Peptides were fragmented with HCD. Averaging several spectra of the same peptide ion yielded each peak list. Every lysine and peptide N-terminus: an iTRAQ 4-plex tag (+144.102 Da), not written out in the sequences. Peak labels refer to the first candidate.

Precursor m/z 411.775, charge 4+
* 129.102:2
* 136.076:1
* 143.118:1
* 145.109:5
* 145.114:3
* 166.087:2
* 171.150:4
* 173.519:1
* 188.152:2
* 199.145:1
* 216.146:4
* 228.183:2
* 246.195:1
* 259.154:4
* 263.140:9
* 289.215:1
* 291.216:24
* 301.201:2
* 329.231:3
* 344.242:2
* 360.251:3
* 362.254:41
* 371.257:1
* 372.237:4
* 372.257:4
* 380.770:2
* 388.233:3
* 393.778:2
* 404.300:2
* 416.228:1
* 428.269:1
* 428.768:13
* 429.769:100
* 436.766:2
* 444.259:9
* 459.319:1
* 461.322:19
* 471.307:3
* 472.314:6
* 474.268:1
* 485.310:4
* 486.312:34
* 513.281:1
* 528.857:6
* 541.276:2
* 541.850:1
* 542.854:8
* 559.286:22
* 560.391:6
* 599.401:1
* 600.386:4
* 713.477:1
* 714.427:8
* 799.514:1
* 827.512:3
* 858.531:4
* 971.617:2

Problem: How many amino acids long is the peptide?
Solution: Number of residues: 11.

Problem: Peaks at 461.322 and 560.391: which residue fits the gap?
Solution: Subtraction gives 99.069, which matches the residue mass of valine (V) (99.068).

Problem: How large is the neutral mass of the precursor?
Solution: Neutral mass: 1643.071 Da; formula: (m/z − 1.00728) × 4.

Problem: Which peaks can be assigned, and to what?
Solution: 291.216: y1 | 362.254: y2 | 461.322: y3 | 560.391: y4 | 259.154: b1 | 372.237: b2 | 471.307: b3 | 372.257: b4(2+) | 858.531: b5 | 429.769: b5(2+) | 971.617: b6 | 486.312: b6(2+) | 542.854: b7(2+) | 344.242: a2 | 171.150: internal VV-CO | 199.145: internal VV | 388.233: internal KD | 600.386: internal IVKD | 145.109: whole tag

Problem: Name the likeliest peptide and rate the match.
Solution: NIVKDLIVVAK
Posterior probability: 0.99

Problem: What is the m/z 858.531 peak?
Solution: m/z 858.531 is identified as b5, representing the first 5 residues (NIVKD), charge 1+.

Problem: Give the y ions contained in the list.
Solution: y1, y2, y3 and y4.